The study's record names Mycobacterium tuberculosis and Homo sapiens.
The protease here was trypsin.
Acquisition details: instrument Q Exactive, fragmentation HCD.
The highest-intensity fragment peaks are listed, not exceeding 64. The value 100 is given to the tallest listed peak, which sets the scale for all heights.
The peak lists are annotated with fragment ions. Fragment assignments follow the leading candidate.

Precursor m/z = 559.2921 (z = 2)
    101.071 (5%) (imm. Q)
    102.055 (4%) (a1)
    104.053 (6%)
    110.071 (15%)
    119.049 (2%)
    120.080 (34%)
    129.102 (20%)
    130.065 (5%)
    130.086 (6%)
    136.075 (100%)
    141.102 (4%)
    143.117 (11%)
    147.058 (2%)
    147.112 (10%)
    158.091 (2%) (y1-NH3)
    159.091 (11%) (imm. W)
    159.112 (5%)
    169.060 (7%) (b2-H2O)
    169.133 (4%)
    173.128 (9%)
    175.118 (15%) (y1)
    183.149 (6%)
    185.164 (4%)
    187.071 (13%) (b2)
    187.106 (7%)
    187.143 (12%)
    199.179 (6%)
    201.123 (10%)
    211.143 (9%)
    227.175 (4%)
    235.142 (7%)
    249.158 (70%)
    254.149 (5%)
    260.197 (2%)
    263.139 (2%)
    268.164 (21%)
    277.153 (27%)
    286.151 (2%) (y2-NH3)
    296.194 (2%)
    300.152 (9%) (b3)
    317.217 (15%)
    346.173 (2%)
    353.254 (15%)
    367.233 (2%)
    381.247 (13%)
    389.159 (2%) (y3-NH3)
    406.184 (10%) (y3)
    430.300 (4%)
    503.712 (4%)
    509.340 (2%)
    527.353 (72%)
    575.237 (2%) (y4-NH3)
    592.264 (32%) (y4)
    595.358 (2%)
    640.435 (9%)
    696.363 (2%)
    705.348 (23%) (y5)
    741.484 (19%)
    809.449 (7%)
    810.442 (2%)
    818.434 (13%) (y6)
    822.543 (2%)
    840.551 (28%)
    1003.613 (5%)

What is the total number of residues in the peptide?
9 residues long.

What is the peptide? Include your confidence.
EGLLLWCQR (prob. 0.99)
Likely co-fragmented peptide: LYVTIPLGIK (2+, m/z 558.85): y1 147.11 | y2 260.20 | b2 277.15 | y3 317.22 | y4 430.30 | y5 527.35 | y6 640.44 | y7 741.48 | y8 840.55 | y9 1003.61